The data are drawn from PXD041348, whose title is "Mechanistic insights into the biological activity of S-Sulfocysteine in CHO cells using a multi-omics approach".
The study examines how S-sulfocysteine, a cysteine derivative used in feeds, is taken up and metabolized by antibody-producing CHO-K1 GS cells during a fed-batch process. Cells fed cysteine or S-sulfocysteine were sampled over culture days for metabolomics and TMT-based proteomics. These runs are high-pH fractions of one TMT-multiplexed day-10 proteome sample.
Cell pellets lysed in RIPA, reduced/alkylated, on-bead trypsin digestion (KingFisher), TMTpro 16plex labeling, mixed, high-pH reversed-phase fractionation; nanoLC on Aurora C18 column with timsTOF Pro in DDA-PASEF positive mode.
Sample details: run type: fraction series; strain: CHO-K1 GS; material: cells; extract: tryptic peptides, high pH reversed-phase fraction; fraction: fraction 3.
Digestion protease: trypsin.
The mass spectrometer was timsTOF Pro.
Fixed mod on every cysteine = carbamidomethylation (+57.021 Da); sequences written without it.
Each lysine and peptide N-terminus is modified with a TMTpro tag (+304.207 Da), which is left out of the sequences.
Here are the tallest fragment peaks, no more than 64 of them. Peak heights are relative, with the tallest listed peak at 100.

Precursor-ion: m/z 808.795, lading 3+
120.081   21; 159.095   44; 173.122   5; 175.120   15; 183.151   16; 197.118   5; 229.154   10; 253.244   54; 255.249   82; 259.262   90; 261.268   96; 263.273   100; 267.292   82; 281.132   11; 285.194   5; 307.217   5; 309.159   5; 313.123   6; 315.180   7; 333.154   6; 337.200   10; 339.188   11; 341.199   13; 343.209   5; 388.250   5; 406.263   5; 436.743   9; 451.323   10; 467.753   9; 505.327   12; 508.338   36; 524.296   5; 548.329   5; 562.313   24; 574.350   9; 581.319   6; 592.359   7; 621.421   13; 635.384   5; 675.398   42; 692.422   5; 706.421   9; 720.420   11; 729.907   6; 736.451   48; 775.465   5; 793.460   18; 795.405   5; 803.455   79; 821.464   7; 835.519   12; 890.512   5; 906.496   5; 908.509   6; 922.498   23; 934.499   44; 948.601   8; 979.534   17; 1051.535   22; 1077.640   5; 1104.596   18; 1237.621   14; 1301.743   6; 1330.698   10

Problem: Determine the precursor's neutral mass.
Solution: 2423.363 Da [(m/z − 1.00728) × 3].

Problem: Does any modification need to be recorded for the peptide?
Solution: Modifications to report: none.

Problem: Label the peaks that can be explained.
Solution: 451.323 (y_1), 508.338 (y_2), 621.421 (y_3), 736.451 (y_4), 835.519 (y_5), 948.601 (y_6), 1077.640 (y_7), 562.313 (b_3), 675.398 (b_4), 803.455 (b_5), 934.499 (b_6), 1104.596 (b_8), 1330.698 (b_11-NH3), 775.465 (a_5), 906.496 (a_6)

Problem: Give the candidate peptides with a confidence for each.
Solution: AADIQMLGGSVELVDIGK - very strong, 99%

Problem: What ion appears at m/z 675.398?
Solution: For m/z 675.398, the assignment is b_4: the first 4 residues (AADI), charge 1+.

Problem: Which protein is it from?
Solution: Cytosolic non-specific dipeptidase (Cndp2, G3I692), residues 49 to 66.